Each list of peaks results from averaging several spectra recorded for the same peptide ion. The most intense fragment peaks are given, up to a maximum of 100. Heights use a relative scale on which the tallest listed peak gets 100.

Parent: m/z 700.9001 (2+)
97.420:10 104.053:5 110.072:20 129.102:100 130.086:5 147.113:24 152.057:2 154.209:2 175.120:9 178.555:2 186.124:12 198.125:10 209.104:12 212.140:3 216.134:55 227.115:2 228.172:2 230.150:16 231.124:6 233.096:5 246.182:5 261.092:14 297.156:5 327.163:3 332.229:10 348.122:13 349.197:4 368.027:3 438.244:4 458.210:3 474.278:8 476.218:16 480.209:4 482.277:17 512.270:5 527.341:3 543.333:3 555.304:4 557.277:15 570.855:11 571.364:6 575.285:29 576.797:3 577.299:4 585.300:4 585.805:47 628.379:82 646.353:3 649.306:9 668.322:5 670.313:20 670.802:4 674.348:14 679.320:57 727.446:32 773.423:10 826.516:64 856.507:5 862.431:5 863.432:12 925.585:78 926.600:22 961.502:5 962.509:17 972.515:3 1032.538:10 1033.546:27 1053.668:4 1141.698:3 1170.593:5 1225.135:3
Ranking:
1) MESKVVVPAQGKK	99%
Modifications: none; Molecular formula: C61H109N17O18S; Explained intensity: 64%; Bonds covered: 8 of 12
Peaks accounted for: 104.053 is Imm-M | 129.102 is y1-18 | 130.086 is y1-17 | 147.113 is y1 | 186.124 is GK internal | 198.125 is SK-18 internal | 216.134 is SK internal | 228.172 is KV internal | 233.096 is a2 | 261.092 is b2 | 297.156 is PAQ internal | 332.229 is y3 | 348.122 is b3 | 458.210 is b4-18 | 476.218 is b4 | 482.277 is PAQGK internal | 527.341 is y10^2 | 557.277 is b5-18 | 570.855 is y11^2 | 571.364 is y11^2 13C | 575.285 is b5 | 628.379 is y6 | 646.353 is a6 | 674.348 is b6 | 727.446 is y7 | 773.423 is b7 | 826.516 is y8 | 925.585 is y9 | 926.600 is y9 13C | 1053.668 is y10

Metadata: The sample originates from Escherichia coli. Fragmentation by HCD.